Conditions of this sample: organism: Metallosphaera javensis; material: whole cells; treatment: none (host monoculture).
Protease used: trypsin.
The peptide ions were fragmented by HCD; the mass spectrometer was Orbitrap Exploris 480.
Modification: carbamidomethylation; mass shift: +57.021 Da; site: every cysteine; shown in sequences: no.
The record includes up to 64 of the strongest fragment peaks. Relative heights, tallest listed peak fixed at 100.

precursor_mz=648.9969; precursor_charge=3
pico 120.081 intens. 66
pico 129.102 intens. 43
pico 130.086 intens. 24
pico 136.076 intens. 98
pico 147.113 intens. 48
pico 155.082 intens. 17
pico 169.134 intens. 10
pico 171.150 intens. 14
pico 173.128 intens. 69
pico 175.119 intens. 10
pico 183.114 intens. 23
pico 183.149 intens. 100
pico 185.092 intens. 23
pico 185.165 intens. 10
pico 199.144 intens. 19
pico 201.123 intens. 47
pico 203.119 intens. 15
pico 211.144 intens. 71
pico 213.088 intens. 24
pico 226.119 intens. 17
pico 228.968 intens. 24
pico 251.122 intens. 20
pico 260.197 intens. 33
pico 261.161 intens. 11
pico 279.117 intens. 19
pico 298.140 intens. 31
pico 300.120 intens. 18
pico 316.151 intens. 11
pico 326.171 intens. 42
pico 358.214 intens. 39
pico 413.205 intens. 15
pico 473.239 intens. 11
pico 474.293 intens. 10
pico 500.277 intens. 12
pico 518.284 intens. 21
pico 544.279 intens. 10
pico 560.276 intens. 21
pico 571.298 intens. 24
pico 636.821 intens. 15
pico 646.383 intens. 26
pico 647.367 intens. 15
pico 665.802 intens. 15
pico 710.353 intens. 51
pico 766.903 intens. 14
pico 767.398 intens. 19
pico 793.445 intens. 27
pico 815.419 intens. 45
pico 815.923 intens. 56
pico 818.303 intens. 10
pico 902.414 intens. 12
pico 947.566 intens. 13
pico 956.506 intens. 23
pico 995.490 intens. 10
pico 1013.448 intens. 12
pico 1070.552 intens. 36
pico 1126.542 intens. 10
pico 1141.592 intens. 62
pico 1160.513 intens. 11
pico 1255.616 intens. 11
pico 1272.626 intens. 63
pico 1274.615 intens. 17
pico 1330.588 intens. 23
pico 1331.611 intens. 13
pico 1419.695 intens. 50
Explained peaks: none
Call: no confident match